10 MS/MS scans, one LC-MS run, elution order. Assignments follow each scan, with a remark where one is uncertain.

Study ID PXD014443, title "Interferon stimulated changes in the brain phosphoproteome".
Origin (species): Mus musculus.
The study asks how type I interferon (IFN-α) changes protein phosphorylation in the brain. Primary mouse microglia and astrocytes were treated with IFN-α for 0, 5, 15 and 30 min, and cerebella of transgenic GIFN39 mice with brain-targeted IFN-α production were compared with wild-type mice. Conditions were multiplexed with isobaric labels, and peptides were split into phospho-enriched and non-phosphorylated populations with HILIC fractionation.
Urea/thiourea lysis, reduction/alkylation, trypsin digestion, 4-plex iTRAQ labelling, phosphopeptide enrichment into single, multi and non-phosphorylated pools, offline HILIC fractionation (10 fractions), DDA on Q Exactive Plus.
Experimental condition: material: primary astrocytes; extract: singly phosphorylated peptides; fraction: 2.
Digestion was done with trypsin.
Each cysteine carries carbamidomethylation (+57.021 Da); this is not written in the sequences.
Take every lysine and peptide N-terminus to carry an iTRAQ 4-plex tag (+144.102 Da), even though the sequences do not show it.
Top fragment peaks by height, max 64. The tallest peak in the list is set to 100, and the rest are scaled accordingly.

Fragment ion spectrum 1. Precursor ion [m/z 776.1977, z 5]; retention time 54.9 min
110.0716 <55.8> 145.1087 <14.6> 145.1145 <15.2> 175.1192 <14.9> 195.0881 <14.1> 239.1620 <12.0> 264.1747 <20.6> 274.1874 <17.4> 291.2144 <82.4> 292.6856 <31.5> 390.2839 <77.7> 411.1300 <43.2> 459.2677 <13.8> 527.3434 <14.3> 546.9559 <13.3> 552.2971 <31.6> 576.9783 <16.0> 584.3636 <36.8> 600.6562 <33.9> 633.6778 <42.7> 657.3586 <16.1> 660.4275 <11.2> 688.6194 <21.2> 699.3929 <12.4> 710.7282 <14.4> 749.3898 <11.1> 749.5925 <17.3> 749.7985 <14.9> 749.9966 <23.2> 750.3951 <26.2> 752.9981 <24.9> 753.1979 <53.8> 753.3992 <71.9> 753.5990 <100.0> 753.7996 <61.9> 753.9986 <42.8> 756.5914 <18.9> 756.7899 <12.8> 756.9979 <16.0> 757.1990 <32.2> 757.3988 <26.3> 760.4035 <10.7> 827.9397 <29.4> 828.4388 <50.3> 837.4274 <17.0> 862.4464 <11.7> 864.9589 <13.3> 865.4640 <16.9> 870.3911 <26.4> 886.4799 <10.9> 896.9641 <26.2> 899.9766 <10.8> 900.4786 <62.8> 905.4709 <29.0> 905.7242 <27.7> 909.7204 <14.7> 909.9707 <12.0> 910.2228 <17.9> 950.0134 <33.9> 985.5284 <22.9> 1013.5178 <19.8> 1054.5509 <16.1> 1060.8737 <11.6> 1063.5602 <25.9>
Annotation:
110.0716 H immonium
145.1087 tag ion
264.1747 y3++
274.1874 y1-NH3
291.2144 y1
292.6856 y4++
390.2839 y2
459.2677 b7++
527.3434 y3
576.9783 b15+++
584.3636 y4
600.6562 b16+++
633.6778 b17+++
657.3586 b18+++
660.4275 b4
699.3929 int(PSKANG)
864.9589 b15++
865.4640 b15++ iso1
900.4786 b16++
905.4709 y15-H3PO4++
950.0134 b17++
985.5284 b18++
1063.5602 b20-H3PO4++
Best candidate: TAAKGEATAERPGEAAVASS(+79.97)PSKANGQENGHVK (prob. 0.75); TAAKGEATAERPGEAAVAS(+79.97)SPSKANGQENGHVK (prob. 0.10); anything else (prob. 0.15)
The doubt is over which residue is modified.
Protein match: Myristoylated alanine-rich C-kinase substrate (Marcks, P26645)

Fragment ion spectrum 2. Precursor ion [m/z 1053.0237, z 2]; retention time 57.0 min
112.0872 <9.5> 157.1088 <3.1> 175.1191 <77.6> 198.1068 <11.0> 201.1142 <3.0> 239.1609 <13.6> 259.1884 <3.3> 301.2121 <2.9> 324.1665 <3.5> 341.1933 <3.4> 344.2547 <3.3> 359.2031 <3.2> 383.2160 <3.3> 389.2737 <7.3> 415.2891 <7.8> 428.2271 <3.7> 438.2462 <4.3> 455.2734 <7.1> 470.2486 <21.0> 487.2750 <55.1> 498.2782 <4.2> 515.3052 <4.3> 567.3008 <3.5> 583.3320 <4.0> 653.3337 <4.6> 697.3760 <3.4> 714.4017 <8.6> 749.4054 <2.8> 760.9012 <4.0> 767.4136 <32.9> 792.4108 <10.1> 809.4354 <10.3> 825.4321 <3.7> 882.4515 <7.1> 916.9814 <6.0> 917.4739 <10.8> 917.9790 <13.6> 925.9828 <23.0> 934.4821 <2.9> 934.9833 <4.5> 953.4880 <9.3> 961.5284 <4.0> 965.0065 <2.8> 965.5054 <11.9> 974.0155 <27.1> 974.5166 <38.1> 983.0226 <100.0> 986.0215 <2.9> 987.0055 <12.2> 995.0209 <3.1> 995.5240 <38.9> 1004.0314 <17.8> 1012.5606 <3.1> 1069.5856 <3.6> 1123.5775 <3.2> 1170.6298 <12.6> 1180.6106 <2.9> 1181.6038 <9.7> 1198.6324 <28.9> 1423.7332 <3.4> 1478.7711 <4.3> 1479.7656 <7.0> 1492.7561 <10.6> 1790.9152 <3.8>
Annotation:
112.0872 R-NH3 immonium
157.1088 y1-H2O
175.1191 y1
301.2121 b1
341.1933 int(PSR)
344.2547 a2
470.2486 b3-NH3
487.2750 b3
498.2782 y4-NH3
515.3052 y4
583.3320 b4-NH3
697.3760 b5-NH3
714.4017 b5
760.9012 y14-H3PO4++
809.4354 y7-H3PO4
825.4321 b6-NH3
882.4515 b7-NH3
916.9814 b16-H3PO4++
1004.0314 p-H3PO4++
1012.5606 b8
1069.5856 b9
1170.6298 a10
1180.6106 b10-H2O
1181.6038 b10-NH3
1198.6324 b10
1423.7332 b12
1492.7561 b13-H3PO4
Best candidate: RADLNQGIGEPQS(+79.97)PSRR (prob. 0.99)
Modifications: phosphorylation on S13 | Matched intensity: 42% | Protein match: EF-hand domain-containing protein D2 (Efhd2, Q9D8Y0)

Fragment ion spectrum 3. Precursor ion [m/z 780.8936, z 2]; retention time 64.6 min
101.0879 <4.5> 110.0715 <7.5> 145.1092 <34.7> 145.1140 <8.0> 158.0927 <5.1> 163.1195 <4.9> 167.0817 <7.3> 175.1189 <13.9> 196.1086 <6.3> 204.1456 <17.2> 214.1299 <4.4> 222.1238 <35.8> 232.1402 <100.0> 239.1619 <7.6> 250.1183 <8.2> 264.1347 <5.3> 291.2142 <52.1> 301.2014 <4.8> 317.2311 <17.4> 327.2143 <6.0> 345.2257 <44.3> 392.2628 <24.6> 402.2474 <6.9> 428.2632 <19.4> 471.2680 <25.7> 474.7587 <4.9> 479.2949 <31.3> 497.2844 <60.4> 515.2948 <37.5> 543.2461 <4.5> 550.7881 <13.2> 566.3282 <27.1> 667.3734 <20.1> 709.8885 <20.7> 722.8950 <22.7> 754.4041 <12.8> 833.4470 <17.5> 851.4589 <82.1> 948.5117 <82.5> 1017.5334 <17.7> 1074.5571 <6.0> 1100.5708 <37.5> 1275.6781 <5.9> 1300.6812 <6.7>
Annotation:
145.1092 tag ion
204.1456 a1
232.1402 b1
291.2142 y1
317.2311 a2
327.2143 b2-H2O
345.2257 b2
392.2628 y2
428.2632 b3-H2O
474.7587 y8++
479.2949 y3
515.2948 b4-H3PO4
566.3282 y4
667.3734 y5
754.4041 y6
833.4470 y7-H2O
851.4589 y7
948.5117 y8
1017.5334 y9-H3PO4
Best candidate: SITS(+79.97)PPSTSSTK (prob. 0.95)
Modifications: phosphorylation on S4 | Matched intensity: 66% | Protein match: Nuclear factor 1 X-type (Nfix, P70257)

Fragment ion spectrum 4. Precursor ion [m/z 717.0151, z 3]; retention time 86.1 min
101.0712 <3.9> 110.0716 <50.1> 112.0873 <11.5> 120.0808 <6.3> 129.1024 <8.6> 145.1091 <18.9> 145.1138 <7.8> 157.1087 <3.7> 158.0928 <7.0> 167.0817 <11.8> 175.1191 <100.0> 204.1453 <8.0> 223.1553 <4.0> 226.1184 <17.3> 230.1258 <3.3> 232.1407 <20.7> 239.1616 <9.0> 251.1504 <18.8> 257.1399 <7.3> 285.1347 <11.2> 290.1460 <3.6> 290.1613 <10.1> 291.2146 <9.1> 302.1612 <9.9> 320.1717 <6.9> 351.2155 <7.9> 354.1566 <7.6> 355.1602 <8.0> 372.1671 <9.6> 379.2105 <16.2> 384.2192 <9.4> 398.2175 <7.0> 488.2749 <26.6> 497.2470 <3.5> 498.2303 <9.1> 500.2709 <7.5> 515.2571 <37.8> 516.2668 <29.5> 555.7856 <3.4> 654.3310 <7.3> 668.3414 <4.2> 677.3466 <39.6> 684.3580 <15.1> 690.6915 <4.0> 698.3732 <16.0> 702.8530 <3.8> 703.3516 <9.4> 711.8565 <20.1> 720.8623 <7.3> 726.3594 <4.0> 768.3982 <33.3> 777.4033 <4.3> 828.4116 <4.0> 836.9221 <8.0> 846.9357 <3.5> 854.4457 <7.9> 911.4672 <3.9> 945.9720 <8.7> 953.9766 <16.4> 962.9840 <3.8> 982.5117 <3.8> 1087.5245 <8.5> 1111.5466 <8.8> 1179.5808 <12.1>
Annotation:
101.0712 Q immonium
110.0716 H immonium
112.0873 R-NH3 immonium
120.0808 F immonium
145.1091 tag ion
157.1087 y1-H2O
158.0928 y1-NH3
175.1191 y1
204.1453 a1
223.1553 int(HL-CO)
226.1184 int(PQ)
232.1407 b1
251.1504 int(HL)
257.1399 int(FH-CO)
285.1347 int(FH)
290.1460 y2
351.2155 a2
355.1602 int(PQE)
379.2105 b2
398.2175 b6-H3PO4++
488.2749 a3
497.2470 y4-H2O
498.2303 y4-NH3
500.2709 y8++
515.2571 y4
516.2668 b3
555.7856 y9-H2O++
654.3310 y5-NH3
668.3414 y11-H2O++
677.3466 y11++
684.3580 p-H3PO4+++
698.3732 b5-H3PO4
711.8565 y12-H3PO4++
768.3982 y13-H3PO4++
836.9221 y14-H3PO4++
854.4457 y7-NH3
982.5117 y8-NH3
1111.5466 y9-NH3
Best candidate: SFHLS(+79.97)PQEQSIRPQDR (prob. 0.99)
Modifications: phosphorylation on S5 | Matched intensity: 76% | Protein match: Kinetochore-associated protein DSN1 homolog (Dsn1, Q9CYC5)

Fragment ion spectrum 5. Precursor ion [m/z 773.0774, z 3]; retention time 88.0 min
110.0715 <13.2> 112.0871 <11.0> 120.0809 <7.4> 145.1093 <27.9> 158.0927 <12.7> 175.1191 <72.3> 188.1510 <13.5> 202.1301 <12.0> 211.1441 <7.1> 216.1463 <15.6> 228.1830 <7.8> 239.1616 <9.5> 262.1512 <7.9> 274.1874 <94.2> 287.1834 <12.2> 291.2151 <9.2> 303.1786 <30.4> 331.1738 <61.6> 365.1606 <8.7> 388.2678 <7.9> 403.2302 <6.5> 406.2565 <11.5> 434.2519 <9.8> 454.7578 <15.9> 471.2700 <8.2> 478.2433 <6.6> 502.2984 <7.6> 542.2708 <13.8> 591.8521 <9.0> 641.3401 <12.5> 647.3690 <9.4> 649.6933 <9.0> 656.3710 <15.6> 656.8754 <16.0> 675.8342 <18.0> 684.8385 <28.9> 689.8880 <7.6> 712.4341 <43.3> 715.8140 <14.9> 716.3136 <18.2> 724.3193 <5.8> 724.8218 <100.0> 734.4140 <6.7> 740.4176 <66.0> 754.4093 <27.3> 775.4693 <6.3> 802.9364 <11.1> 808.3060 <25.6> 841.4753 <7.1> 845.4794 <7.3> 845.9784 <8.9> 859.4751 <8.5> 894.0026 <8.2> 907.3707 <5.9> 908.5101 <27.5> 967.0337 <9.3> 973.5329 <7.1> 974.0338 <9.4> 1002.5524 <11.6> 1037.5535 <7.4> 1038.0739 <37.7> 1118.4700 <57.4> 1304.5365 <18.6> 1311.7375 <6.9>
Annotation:
112.0871 R-NH3 immonium
120.0809 F immonium
145.1093 tag ion
158.0927 y1-NH3
175.1191 y1
188.1510 a1
211.1441 int(PI)
216.1463 b1
274.1874 y2
287.1834 b2
403.2302 y3
406.2565 a3
434.2519 b3
454.7578 b6++
502.2984 y4
591.8521 y9-H3PO4++
656.3710 y10-H3PO4++
656.8754 y10-H3PO4++ iso1
689.8880 b9-H3PO4++
712.4341 y6
740.4176 p-H3PO4+++
754.4093 b10-H3PO4++
775.4693 b5-H2O
802.9364 b11-H3PO4++
841.4753 y7
859.4751 b12-H3PO4++
908.5101 b6
967.0337 y14-H3PO4++
973.5329 b14-H3PO4++
974.0338 b14-H3PO4++ iso1
1002.5524 y15-H3PO4++
1037.5535 b7
1311.7375 y10-H3PO4
Best candidate: AAFSKDES(+79.97)KEPIVEVR (prob. 0.99)
Modifications: phosphorylation on S8 | Matched intensity: 51% | Protein match: Neural cell adhesion molecule 1 (Ncam1, P13595)

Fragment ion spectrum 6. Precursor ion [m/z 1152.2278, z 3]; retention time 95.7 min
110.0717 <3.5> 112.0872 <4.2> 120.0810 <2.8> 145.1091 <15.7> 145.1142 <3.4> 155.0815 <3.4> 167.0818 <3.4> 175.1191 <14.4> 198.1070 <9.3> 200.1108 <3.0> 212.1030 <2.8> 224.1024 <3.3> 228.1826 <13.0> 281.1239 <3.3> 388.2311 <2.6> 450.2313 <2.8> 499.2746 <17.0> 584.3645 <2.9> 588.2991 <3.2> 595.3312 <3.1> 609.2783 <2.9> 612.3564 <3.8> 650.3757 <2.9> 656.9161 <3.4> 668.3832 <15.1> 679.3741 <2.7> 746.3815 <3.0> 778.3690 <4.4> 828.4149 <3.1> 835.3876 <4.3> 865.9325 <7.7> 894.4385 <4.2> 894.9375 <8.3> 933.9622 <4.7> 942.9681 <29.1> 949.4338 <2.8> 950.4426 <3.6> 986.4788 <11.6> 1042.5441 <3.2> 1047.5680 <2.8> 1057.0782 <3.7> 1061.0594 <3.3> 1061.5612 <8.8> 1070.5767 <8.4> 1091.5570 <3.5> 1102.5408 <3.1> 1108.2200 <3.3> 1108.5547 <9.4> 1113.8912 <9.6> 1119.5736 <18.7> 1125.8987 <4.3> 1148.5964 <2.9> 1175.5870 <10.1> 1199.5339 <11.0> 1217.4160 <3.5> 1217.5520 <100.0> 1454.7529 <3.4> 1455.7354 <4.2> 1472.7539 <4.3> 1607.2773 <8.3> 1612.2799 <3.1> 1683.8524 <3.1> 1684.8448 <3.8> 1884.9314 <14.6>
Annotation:
112.0872 R-NH3 immonium
120.0810 F immonium
145.1091 tag ion
155.0815 int(GP)
175.1191 y1
212.1030 int(PGG)
450.2313 y4
499.2746 b3-H3PO4
588.2991 b10-H3PO4++
609.2783 y15++
612.3564 b4-H3PO4
668.3832 int(PGGPSK)
778.3690 y8
828.4149 y18-H2O++
835.3876 y9
865.9325 y19++
894.4385 y20++
894.9375 y20++ iso1
933.9622 y21-H2O++
942.9681 y21++
949.4338 y11
986.4788 y22++
1070.5767 b19-H3PO4++
1091.5570 y24++
1175.5870 b10-H3PO4
1217.5520 y15
1472.7539 b13-H3PO4
1683.8524 b16-H3PO4
1684.8448 b16-H3PO4 iso1
1884.9314 y21
Best candidate: RES(+79.97)LTSFGNGPLSPGGPSKPGGGGGGPGSSSTSR (prob. 0.70); RESLTS(+79.97)FGNGPLSPGGPSKPGGGGGGPGSSSTSR (prob. 0.10); RESLT(+79.97)SFGNGPLSPGGPSKPGGGGGGPGSSSTSR (prob. 0.05)
The doubt is over which residue is modified.
Protein match: Inositol 1,4,5-trisphosphate-gated calcium channel ITPR1 (Itpr1, P11881)

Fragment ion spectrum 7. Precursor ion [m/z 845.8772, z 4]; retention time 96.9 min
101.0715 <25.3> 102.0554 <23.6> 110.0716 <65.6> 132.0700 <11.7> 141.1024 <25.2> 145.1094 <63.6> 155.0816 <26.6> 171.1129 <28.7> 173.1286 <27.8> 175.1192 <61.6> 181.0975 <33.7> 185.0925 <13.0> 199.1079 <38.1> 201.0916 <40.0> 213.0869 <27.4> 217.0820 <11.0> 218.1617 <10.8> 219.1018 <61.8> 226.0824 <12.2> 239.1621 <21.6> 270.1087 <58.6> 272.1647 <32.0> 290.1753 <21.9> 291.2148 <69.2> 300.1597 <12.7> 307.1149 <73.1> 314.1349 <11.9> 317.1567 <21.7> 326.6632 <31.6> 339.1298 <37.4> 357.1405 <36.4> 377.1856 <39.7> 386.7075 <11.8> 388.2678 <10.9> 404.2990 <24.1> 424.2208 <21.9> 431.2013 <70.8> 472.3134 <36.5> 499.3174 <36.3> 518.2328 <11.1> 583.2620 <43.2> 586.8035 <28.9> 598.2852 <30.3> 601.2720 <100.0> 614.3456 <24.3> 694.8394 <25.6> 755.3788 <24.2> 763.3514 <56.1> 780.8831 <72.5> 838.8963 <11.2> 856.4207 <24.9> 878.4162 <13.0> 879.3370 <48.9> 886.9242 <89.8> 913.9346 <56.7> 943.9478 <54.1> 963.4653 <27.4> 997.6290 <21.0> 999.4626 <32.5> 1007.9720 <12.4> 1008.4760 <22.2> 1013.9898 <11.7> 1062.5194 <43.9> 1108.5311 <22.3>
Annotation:
101.0715 Q immonium
102.0554 E immonium
145.1094 tag ion
175.1192 y1
270.1087 int(PGD)
314.1349 int(PDT)
317.1567 b2
357.1405 int(PGDS)
386.7075 y6++
431.2013 b4
518.2328 b5
586.8035 y10++
598.2852 int(PGDSLQ)
601.2720 b6-H3PO4
694.8394 y12++
755.3788 y6-NH3
780.8831 y14++
878.4162 y16-NH3++
879.3370 b8-H2O
886.9242 y16++
943.9478 y17++
999.4626 y18-NH3++
1007.9720 y18++
1008.4760 y18++ iso1
Best candidate: GDGGST(+79.97)PTPGDSLQNPDTASEALSEPESQRR (prob. 0.85); anything else (prob. 0.15)
Modifications: phosphorylation on T6 | Matched intensity: 43% | Protein match: Mitoguardin 2 (Miga2, Q8BK03)

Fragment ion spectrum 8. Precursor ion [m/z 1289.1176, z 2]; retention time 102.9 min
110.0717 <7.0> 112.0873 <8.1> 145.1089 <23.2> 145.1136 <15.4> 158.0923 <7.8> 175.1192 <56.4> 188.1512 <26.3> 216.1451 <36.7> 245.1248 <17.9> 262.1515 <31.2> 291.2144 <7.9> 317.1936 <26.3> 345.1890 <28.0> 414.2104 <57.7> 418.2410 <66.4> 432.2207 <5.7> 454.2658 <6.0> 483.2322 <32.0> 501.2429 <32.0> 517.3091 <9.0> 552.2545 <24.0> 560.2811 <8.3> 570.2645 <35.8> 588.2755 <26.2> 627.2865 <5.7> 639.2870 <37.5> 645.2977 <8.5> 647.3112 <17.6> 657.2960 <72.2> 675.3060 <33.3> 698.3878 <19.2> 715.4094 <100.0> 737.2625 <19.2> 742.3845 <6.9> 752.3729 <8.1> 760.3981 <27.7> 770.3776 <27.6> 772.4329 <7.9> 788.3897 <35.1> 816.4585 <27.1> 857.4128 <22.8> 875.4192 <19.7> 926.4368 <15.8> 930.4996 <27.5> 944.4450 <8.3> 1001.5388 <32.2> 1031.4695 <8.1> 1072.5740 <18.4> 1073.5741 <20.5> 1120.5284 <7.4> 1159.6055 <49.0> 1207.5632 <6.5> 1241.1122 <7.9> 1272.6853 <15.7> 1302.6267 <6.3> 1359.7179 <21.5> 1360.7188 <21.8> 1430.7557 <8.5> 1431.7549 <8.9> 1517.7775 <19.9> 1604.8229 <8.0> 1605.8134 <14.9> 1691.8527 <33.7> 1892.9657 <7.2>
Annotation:
112.0873 R-NH3 immonium
145.1089 tag ion
158.0923 y1-NH3
175.1192 y1
188.1512 a1
216.1451 b1
245.1248 y2-NH3
262.1515 y2
317.1936 a2
345.1890 b2
414.2104 b3-H2O
418.2410 y4
432.2207 b3
454.2658 int(PTVGV)
501.2429 b4-H3PO4
517.3091 y5
588.2755 b5-H3PO4
675.3060 b6-H3PO4
698.3878 y7-NH3
715.4094 y7
788.3897 b7-H3PO4
816.4585 y8
875.4192 b8-H3PO4
930.4996 y9
1001.5388 y10
1072.5740 y11
1073.5741 y11 iso1
1120.5284 b11-H3PO4
1159.6055 y12
1207.5632 b12-H3PO4
1272.6853 y13
1359.7179 y14
1360.7188 y14 iso1
1430.7557 y15
1431.7549 y15 iso1
1517.7775 y16
1604.8229 y17
1605.8134 y17 iso1
1691.8527 y18
Best candidate: AESS(+79.97)SSISSSASLSAANTPTVGVSR (prob. 0.35); AESSSS(+79.97)ISSSASLSAANTPTVGVSR (prob. 0.25); AESSS(+79.97)SISSSASLSAANTPTVGVSR (prob. 0.20); AES(+79.97)SSSISSSASLSAANTPTVGVSR (prob. 0.10)
The doubt is over which residue is modified.
Protein match: F-BAR domain only protein 2 (Fcho2, Q3UQN2)

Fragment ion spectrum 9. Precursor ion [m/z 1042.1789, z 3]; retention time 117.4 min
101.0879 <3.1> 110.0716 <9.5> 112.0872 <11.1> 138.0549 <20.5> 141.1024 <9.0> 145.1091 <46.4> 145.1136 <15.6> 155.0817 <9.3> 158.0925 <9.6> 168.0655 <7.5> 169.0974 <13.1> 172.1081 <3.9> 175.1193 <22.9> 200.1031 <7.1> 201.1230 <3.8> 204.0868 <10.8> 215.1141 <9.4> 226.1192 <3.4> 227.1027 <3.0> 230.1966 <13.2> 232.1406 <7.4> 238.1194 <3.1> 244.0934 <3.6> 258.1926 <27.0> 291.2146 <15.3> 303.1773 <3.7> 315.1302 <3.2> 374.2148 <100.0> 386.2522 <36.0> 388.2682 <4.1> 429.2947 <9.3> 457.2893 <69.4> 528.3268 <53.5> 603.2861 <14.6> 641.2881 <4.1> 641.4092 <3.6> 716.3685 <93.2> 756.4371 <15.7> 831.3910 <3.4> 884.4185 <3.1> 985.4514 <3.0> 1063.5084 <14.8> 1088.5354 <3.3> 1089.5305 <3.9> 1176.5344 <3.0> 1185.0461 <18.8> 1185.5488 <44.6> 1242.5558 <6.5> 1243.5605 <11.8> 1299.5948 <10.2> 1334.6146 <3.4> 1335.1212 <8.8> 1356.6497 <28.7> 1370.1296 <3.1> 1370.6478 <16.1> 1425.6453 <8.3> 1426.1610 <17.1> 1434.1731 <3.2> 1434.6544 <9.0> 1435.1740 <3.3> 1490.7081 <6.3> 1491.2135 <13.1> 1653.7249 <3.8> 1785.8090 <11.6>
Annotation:
112.0872 R-NH3 immonium
141.1024 int(PA-CO)
145.1091 tag ion
155.0817 int(PG)
158.0925 y1-NH3
169.0974 int(PA)
172.1081 int(QA-CO)
175.1193 y1
200.1031 int(QA)
201.1230 int(SL)
215.1141 y2-NH3
227.1027 int(EP)
230.1966 a1
232.1406 y2
244.0934 int(NE)
258.1926 b1
303.1773 y3
315.1302 int(NEA)
374.2148 y4
386.2522 b2
429.2947 a3
457.2893 b3
528.3268 b4
603.2861 y7
641.4092 b5
716.3685 y8
756.4371 b6
831.3910 y9
1063.5084 y23++
1088.5354 y12
1089.5305 y12 iso1
1176.5344 y25-NH3++
1185.0461 y25++
1185.5488 y13-NH3
1242.5558 y26++
1334.6146 y28++
1335.1212 y28++ iso1
1356.6497 y15
1370.1296 y29++
1425.6453 y30-NH3++
1434.1731 y30++
Best candidate: LQAALDNEAGGRPAMEPGNGSLDLGGDAAGR (prob. 0.99)
Modifications: only the fixed ones | Matched intensity: 79% | Protein match: Heterogeneous nuclear ribonucleoprotein U (Hnrnpu, Q8VEK3)

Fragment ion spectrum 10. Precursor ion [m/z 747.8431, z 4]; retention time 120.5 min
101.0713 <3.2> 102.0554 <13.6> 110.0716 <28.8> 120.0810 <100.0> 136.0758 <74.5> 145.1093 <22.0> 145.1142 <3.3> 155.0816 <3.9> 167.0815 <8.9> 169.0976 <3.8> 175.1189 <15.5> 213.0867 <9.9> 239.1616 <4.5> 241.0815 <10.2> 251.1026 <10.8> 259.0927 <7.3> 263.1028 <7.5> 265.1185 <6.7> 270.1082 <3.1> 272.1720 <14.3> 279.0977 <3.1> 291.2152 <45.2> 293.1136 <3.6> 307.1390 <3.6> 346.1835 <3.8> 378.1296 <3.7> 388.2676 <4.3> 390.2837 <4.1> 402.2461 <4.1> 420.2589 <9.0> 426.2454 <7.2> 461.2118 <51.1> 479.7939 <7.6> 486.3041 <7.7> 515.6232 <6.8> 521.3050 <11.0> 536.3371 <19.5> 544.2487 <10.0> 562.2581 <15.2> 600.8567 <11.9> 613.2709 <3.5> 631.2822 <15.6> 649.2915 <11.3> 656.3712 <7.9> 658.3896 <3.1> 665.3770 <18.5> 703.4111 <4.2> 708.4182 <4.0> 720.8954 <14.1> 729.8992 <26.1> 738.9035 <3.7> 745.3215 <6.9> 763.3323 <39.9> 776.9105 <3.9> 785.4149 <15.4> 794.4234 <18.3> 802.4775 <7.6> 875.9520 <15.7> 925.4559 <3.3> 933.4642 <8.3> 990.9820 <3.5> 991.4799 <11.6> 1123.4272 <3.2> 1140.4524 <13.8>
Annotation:
102.0554 E immonium
120.0810 F immonium
136.0758 Y immonium
145.1093 tag ion
241.0815 int(EE-H2O)
251.1026 int(DY-CO)
259.0927 int(EE)
263.1028 int(FD)
265.1185 int(YE-CO)
279.0977 int(DY)
291.2152 y1
293.1136 int(YE)
346.1835 b3
378.1296 int(FDD)
402.2461 y2-H2O
420.2589 y2
461.2118 b4
479.7939 y7-H3PO4++
521.3050 y3
536.3371 y8-H3PO4++
544.2487 b5-H2O
562.2581 b5
600.8567 y9-H3PO4++
631.2822 b6-H2O
649.2915 b6
665.3770 y10-H3PO4++
703.4111 y5-H3PO4
729.8992 y11-H3PO4++
745.3215 b7-H2O
763.3323 b7
794.4234 y12-H3PO4++
802.4775 y6-H3PO4
875.9520 y13-H3PO4++
933.4642 y14-H3PO4++
990.9820 y15-H3PO4++
1123.4272 b10-NH3
1140.4524 b10
Best candidate: GSGDTSNFDDYEEEEIRVS(+79.97)ITEK (prob. 0.85); anything else (prob. 0.15)
Modifications: phosphorylation on S19 | Matched intensity: 76% | Protein match: cAMP-dependent protein kinase catalytic subunit beta (Prkacb, P68181)